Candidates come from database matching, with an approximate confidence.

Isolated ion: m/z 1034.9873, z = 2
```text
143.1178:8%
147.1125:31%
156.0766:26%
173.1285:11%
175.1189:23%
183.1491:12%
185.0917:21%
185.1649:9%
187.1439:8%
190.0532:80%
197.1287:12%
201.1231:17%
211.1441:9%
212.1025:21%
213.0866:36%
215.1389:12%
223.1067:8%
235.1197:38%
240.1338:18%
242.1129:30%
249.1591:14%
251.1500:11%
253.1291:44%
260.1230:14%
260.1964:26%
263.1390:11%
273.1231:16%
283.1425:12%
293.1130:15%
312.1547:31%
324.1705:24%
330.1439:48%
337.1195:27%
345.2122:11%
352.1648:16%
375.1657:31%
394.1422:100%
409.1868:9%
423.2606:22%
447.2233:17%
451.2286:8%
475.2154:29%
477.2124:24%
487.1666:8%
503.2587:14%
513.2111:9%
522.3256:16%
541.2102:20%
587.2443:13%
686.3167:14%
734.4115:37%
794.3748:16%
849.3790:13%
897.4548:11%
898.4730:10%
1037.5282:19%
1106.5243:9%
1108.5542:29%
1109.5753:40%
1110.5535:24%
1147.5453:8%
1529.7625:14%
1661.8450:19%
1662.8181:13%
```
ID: [+42.0106]-M[+15.9949]FGFYEKPNYPDVYIK, 99%
Explained intensity: 47% | Backbone bonds with an ion: 11 of 15 | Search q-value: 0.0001 | Neutral mass: 2067.960 Da | Order not fixed by the main ion series: Y5-K7, P8-N9, P11-D12
Peak assignments: 147.1125 [y1], 190.0532 [b1], 260.1964 [y2], 273.1231 [b2-CH4SO], 312.1547 [int(PDV)], 330.1439 [b3-CH4SO], 337.1195 [b2], 352.1648 [int(FGF)], 375.1657 [int(PNY)], 394.1422 [b3], 423.2606 [y3], 475.2154 [int(YPDV)], 477.2124 [b4-CH4SO], 503.2587 [int(KPNY)], 522.3256 [y4], 541.2102 [b4], 587.2443 [int(PNYPD)], 686.3167 [int(PNYPDV)], 734.4115 [y6], 897.4548 [y7], 1108.5542 [y9]

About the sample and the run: The sample is from Schistosoma mansoni. Recorded for this sample: material: male posterior third (back end); time: adult, 45 days after mouse infection; sex: male. The protease here was trypsin.